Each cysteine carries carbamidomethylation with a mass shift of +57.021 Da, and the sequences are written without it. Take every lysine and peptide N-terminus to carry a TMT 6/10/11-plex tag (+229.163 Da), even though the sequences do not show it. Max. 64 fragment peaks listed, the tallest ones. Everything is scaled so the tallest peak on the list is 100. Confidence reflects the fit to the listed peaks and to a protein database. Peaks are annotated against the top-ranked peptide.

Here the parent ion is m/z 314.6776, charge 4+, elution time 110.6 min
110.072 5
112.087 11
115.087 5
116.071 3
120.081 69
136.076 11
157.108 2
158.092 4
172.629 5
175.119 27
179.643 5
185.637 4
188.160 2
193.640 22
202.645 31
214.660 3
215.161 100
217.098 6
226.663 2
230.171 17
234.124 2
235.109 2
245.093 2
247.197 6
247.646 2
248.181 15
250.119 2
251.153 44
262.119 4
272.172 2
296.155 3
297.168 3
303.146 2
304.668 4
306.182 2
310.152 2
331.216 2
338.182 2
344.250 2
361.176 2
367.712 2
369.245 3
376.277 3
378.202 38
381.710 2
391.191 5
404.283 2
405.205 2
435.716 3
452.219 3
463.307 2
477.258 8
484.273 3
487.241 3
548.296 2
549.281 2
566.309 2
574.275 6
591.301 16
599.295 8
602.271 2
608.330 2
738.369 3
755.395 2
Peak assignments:
175.12 y1
247.65 y3²⁺
608.33 y4
304.67 y4²⁺
755.40 y5
378.20 y5²⁺
435.72 y6²⁺
193.64 b1²⁺
251.15 b2²⁺
381.71 b4²⁺
157.11 y1-H2O
158.09 y1-NH3
477.26 y3-NH3
591.30 y4-NH3
296.16 y4-NH3²⁺
738.37 y5-NH3
484.27 b2-NH3
234.12 int(FN-CO)
262.12 int(FN)
112.09 immonium R-NH3
120.08 immonium F
136.08 immonium Y
230.17 whole tag
Interpretation: RN(deam)FNYRR
Chance of being right: 99%
Elemental formula: C52[13C]4H87N18[15N]O14 | Calculated mass: 1254.6784 Da | Precursor error: +2.3 ppm | Bonds covered: 5 of 6 | Protein: Y-box-binding protein 1 (Ybx1, P62960) | Protein positions: 281-287 | Neutral mass: 1254.681 Da | Order not fixed by the main ion series: Y5-R6

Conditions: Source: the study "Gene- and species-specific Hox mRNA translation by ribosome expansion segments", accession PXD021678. Organism: Mus musculus. The study asks how a stem-loop in the 5' UTR of mouse Hoxa9 mRNA recruits ribosomes through rRNA expansion segment ES9S. RNA-protein complexes were pulled down with 4xS1m-aptamer fusion RNAs (Hoxa9 elements P3 and P4 in C3H/10T1/2 cell lysate; Hoxa9 IRES180 and an unrelated viral IRES in E11.5 embryo lysate) against an aptamer-only control, and quantified by TMT 6plex. Sample conditions: strain: C3H/10T1/2; material: cell lysate; extract: 4xS1m aptamer RNA pulldown, RNase A eluate. The protein sample was treated with trypsin for digestion. Precursors were fragmented using HCD; instrument: LTQ Orbitrap Elite.